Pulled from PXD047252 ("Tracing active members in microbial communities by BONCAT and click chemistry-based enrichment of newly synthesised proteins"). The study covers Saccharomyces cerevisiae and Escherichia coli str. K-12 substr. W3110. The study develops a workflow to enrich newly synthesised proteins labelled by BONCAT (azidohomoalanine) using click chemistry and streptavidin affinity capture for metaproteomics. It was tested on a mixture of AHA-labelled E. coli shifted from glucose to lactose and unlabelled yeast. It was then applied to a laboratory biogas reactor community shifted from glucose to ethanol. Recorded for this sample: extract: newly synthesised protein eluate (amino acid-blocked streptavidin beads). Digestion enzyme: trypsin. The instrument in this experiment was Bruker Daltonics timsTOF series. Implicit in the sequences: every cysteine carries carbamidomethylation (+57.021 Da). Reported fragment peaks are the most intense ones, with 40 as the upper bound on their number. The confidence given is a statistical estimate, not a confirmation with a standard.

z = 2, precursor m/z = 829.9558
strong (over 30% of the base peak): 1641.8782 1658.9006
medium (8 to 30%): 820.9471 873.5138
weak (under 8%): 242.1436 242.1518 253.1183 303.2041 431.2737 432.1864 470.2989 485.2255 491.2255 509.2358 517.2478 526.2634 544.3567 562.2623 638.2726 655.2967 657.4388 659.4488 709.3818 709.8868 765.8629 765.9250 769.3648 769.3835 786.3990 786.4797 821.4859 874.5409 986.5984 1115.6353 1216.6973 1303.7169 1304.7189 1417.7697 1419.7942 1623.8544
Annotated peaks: 242.1518 is b2+, 431.2737 is y3+, 526.2634 is b5-H2O+, 544.3567 is y4+, 655.2967 is b6-H2O+, 657.4388 is y5+, 709.3818 is y12++, 765.9250 is y13++, 769.3648 is b7-NH3+, 786.3990 is b7+, 786.4797 is y6+, 820.9471 is parent-H2O++, 873.5138 is y7+, 986.5984 is y8+, 1115.6353 is y9+, 1216.6973 is y10+, 1303.7169 is y11+, 1304.7189 is y11+ M+1, 1417.7697 is y12+, 1658.9006 is parent+
Candidate: QLNSTEISELIKQR (99%)
Modified residues: none
Precursor mass error: -1.7 ppm
Share of listed intensity explained: 65%
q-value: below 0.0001
Protein: ATP synthase subunit alpha (atpA, P0ABB2)
Residues: 2-15